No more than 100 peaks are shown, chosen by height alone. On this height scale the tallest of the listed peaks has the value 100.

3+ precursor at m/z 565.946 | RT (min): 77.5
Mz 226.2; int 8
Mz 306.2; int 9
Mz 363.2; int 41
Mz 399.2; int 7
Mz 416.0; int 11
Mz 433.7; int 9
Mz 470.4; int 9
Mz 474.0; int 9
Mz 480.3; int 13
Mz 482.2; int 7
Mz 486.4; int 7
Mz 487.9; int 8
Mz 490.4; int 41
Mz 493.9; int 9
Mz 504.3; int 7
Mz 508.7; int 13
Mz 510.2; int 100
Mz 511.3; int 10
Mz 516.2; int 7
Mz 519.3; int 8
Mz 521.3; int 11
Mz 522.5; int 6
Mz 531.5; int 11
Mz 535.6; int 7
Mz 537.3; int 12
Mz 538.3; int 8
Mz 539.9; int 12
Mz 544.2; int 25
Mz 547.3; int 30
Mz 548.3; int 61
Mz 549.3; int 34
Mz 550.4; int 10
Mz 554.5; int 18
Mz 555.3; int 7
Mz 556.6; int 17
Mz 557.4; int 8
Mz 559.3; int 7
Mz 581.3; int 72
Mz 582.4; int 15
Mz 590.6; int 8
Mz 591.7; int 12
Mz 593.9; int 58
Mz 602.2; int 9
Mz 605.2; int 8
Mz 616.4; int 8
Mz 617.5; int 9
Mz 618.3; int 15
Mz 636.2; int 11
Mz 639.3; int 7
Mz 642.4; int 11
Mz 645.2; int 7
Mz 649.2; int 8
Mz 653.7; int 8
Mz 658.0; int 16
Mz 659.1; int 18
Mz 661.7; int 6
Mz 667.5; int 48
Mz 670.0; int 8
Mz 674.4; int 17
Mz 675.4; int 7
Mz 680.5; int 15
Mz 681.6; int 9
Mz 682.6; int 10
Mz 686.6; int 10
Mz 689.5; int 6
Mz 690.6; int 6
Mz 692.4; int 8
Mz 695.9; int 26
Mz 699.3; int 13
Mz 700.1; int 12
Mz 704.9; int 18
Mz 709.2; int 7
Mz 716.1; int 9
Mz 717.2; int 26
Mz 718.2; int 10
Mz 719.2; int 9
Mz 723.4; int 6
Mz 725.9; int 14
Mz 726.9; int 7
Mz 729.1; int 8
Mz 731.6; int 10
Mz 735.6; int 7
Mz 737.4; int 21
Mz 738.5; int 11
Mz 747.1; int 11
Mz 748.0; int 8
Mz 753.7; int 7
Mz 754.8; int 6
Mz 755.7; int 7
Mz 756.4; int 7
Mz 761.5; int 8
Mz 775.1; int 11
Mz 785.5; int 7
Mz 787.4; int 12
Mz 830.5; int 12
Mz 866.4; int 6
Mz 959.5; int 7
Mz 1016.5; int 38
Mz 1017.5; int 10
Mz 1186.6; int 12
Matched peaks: [(306.2, "y2+ +MR"), (363.2, "y3+ +G"), (510.2, "y4+ +F"), (581.3, "y5+ +A"), (737.4, "y7+ +GV"), (866.4, "y8+ +E"), (433.7, "y8++"), (490.4, "y9++ +L"), (539.9, "y10++ +V"), (639.3, "y12++ +QA"), (547.3, "b5+"), (618.3, "b6+ +A"), (830.5, "b8+ +VL"), (416.0, "b8++"), (959.5, "b9+ +E"), (480.3, "b9++"), (1016.5, "b10+ +G"), (508.7, "b10++"), (1186.6, "b12+ +VA"), (593.9, "b12++"), (667.5, "b13++ +F"), (695.9, "b14++ +G"), (761.5, "b15++ +M"), (699.3, "b7-H2O+"), (519.3, "a5+"), (511.3, "y4+ isotope"), (582.4, "y5+ isotope"), (738.5, "y7+ isotope"), (1017.5, "b10+ isotope")]
Best match: ADMTQAVLEGVAFGMR
Est. probability: 99%
Mods: none | Chemical formula: C72H118N20O23S2 | Calculated monoisotopic mass: 1694.8120 Da | Explained intensity: 47% | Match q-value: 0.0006 | Protein match: Xylulose kinase (xylB, A0A1M5ZXK1) | Position in protein: 363-378 | Taxon: Butyrivibrio fibrisolvens | Precursor neutral mass: 1694.816 Da | Order not shown by the fragments: A1-T4

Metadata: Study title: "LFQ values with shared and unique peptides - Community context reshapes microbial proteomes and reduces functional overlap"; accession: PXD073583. Sample conditions: medium: YCFA medium. Digestion enzyme: trypsin. Peptides were fragmented with CID. Fragment masses are of low resolution, good to about 0.5 m/z.